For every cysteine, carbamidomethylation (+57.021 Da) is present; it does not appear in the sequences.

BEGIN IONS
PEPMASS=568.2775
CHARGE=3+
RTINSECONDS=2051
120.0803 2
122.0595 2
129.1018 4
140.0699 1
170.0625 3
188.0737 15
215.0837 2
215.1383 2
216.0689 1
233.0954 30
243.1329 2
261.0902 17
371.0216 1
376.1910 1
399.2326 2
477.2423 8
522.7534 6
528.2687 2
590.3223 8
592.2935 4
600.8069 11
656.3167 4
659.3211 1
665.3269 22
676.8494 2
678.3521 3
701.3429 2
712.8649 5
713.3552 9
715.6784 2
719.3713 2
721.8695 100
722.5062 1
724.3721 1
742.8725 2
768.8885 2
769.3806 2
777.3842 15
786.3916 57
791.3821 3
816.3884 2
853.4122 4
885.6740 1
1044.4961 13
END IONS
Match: MELERPGGNEITRGGS (very strong)
Modifications: none
Calculated mass: 1701.8104 Da
Explained intensity: 85%
Bond coverage: 9 of 15
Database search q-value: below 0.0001
Protein match: Fibrinogen alpha chain (FGA, P02671)
Location: 259-274
Taxon: Homo sapiens
Specificity: one end was not made by the enzyme
Order taken from the database: P6-N9, R13-S16
Annotated peaks:
- 215.1383: IT internal
- 233.0954: a2
- 243.1329: EL internal
- 261.0902: b2
- 376.1910: y4
- 399.2326: LER internal
- 477.2423: y5
- 522.7534: y11^2
- 590.3223: y6
- 592.2935: y12-NH3^2
- 600.8069: y12^2
- 656.3167: y13-H2O^2
- 659.3211: b5
- 665.3269: y13^2
- 712.8649: y14-H2O^2
- 713.3552: y14-NH3^2
- 719.3713: y7
- 721.8695: y14^2
- 777.3842: y15-H2O^2
- 786.3916: y15^2
- 816.3884: y8-NH3
- 1044.4961: y11

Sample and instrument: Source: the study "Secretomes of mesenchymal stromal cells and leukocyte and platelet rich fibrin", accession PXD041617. Source organism: Homo sapiens. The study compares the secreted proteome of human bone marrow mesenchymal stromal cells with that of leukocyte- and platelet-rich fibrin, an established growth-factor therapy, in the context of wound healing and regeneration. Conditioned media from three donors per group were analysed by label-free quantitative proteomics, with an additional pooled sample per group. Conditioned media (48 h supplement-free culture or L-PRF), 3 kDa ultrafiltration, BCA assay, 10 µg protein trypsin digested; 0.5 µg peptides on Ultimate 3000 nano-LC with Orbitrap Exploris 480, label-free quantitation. Conditions of this sample: material: L-PRF conditioned medium; extract: conditioned medium, 3 kDa ultrafiltration. Peptides were produced with trypsin as the protease. Fragmentation technique: HCD.